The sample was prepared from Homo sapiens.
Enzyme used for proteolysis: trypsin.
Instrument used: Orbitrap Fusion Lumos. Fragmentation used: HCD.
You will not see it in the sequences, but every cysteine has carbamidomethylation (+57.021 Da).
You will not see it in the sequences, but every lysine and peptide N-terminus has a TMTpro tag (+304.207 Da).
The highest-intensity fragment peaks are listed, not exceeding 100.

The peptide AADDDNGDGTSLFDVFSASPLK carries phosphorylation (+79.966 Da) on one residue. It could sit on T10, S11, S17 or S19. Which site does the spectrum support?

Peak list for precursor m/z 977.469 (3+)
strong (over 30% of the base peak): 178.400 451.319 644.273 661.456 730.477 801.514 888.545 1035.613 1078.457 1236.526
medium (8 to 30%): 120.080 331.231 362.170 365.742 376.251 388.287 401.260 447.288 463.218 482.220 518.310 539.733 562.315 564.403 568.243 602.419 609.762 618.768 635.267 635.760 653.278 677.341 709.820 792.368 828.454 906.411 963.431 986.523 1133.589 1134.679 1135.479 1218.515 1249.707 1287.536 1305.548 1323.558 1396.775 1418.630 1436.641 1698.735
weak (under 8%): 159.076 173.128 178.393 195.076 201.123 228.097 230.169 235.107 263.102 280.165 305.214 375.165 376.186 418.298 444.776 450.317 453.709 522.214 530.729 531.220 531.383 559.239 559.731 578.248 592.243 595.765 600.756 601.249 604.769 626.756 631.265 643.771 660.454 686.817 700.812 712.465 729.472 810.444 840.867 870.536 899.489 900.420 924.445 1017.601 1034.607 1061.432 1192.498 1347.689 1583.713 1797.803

Take y4 at 828.454 and y5 at 899.489: this evidence fits S19 and not S17. A fit to b11 at 1323.558, b12 at 1436.641 and b14 at 1698.735 is obtained with S19 and not with S11. Ion(s) b10 at 1236.526, b11 at 1323.558 and b14 at 1698.735: match for S19, no match for T10. Assigned site S19: AADDDNGDGTSLFDVFSAS[Phospho]PLK.

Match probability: 99%
Interpreted peaks: 120.080 (F immonium), 159.076 (internal-GT), 173.128 (internal-SL-CO), 201.123 (internal-SL), 235.107 (internal-FS), 263.102 (internal-FD), 305.214 (whole tag), 331.231 (y3^2+), 362.170 (internal-FDV), 365.742 (y4-H3PO4^2+), 376.186 (internal-LFD), 376.251 (b1), 401.260 (y5-H3PO4^2+), 444.776 (y6-H3PO4^2+), 447.288 (b2), 451.319 (y1), 463.218 (internal-SLFD), 518.310 (y7-H3PO4^2+), 562.315 (b3), 564.403 (y2), 661.456 (y3), 677.341 (b4), 730.477 (y4-H3PO4), 792.368 (b5), 801.514 (y5-H3PO4), 810.444 (y4-H2O), 828.454 (y4), 888.545 (y6-H3PO4), 899.489 (y5), 906.411 (b6), 963.431 (b7), 986.523 (y6), 1035.613 (y7-H3PO4), 1061.432 (b8-NH3), 1078.457 (b8), 1133.589 (y7), 1134.679 (y8-H3PO4), 1135.479 (b9), 1218.515 (b10-H2O), 1236.526 (b10), 1249.707 (y9-H3PO4), 1305.548 (b11-H2O), 1323.558 (b11), 1347.689 (y9), 1396.775 (y10-H3PO4), 1418.630 (b12-H2O), 1436.641 (b12), 1583.713 (b13), 1698.735 (b14), 1797.803 (b15)